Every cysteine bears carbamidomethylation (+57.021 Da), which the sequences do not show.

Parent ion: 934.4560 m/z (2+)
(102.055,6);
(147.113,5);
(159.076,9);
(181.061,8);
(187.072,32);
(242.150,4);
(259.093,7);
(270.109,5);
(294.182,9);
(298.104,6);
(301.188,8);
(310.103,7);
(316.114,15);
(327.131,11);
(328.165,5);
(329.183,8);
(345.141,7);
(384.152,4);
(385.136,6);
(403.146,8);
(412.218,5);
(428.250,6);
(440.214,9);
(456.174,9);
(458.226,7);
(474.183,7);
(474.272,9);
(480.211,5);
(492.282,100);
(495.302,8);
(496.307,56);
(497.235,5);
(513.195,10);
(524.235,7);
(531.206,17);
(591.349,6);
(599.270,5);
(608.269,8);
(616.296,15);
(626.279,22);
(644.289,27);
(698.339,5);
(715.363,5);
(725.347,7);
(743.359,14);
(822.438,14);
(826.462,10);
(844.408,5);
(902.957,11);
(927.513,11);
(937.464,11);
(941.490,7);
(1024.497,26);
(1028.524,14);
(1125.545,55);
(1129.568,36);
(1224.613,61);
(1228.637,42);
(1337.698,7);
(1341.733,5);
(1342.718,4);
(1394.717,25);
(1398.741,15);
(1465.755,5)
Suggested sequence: GQ[+0.9840]ESAGIVTSDGSSVPTFK (very high, 99%)
Elemental formula: C79H126N20O32 | Monoisotopic mass: 1866.8847 Da | Mass error: +6.8 ppm | Intensity explained: 64% | Bonds covered: 14 of 18 | Taxon: Homo sapiens | Observed mass: 1866.897 Da | Residues the ladder does not order: G1-Q2, G12-S14, P16-T17
Assigned peaks:
(102.055,6) (immonium E);
(147.113,5) (y1);
(159.076,9) (a2);
(181.061,8) (?);
(187.072,32) (b2);
(242.150,4) (int. AGI);
(259.093,7) (int. Q[+0.9840]E);
(270.109,5) (?);
(294.182,9) (y2);
(298.104,6) (b3-H2O);
(301.188,8) (?);
(310.103,7) (?);
(316.114,15) (b3);
(327.131,11) (?);
(328.165,5) (?);
(329.183,8) (int. SAGI);
(345.141,7) (int. ESAG);
(384.152,4) (?);
(385.136,6) (b4-H2O);
(403.146,8) (b4);
(412.218,5) (?);
(428.250,6) (?);
(440.214,9) (?);
(456.174,9) (b5-H2O);
(458.226,7) (?);
(474.183,7) (b5);
(474.272,9) (y4-H2O);
(480.211,5) (?);
(492.282,100) (y4);
(495.302,8) (?);
(496.307,56) (?);
(497.235,5) (?);
(513.195,10) (b6-H2O);
(524.235,7) (?);
(531.206,17) (b6);
(591.349,6) (y5);
(599.270,5) (?);
(608.269,8) (?);
(616.296,15) (a7);
(626.279,22) (b7-H2O);
(644.289,27) (b7);
(698.339,5) (?);
(715.363,5) (a8);
(725.347,7) (b8-H2O);
(743.359,14) (b8);
(822.438,14) (y8);
(826.462,10) (?);
(844.408,5) (b9);
(902.957,11) (?);
(927.513,11) (?);
(937.464,11) (y9);
(941.490,7) (?);
(1024.497,26) (y10);
(1028.524,14) (?);
(1125.545,55) (y11);
(1129.568,36) (?);
(1224.613,61) (y12);
(1228.637,42) (?);
(1337.698,7) (y13);
(1341.733,5) (?);
(1342.718,4) (?);
(1394.717,25) (y14);
(1398.741,15) (?);
(1465.755,5) (y15)

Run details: The sample was obtained from Homo sapiens. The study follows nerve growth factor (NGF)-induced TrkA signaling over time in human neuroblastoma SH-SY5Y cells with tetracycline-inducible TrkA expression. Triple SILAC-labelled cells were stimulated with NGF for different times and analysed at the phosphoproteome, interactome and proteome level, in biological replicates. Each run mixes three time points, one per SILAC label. Digest: trypsin. The fragments were produced by HCD.